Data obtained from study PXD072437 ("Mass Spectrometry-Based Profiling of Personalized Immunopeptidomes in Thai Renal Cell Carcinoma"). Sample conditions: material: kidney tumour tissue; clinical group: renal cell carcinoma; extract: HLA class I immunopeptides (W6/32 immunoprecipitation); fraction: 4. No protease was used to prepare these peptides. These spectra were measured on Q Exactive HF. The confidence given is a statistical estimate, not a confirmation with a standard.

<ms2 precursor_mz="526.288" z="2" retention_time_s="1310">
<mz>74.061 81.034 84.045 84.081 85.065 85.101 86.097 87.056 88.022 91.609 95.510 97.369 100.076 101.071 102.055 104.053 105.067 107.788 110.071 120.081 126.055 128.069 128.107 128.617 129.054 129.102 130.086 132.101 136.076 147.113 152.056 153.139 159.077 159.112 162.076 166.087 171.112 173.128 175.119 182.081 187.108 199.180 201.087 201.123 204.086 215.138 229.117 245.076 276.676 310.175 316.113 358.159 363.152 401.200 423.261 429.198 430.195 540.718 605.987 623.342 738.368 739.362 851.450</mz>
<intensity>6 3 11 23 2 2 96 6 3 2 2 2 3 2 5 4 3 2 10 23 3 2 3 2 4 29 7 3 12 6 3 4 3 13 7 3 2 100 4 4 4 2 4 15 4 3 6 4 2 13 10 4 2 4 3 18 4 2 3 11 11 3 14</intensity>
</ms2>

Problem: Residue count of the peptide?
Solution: Length: 9 residues.

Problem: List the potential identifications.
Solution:
- SILDEAIYK | confident, 99%

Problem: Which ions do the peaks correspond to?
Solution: imm E-H2O at 84.045 | imm K-NH3 at 84.081 | imm L/I at 86.097 | imm E at 102.055 | y1-H2O at 129.102 | y1-NH3 at 130.086 | imm Y at 136.076 | y1 at 147.113 | a2 at 173.128 | internal EA at 201.087 | b2 at 201.123 | internal LD at 229.117 | internal DE at 245.076 | y2 at 310.175 | internal DEA at 316.113 | internal LDE at 358.159 | y3 at 423.261 | internal LDEA at 429.198 | y5 at 623.342 | y6 at 738.368 | y7 at 851.450

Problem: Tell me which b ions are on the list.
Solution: b2.

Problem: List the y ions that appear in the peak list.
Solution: y1, y2, y3, y5, y6 and y7.

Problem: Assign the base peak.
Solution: Assignment for m/z 173.128: a2, i.e. the first 2 residues (SI), charge 1+, minus CO.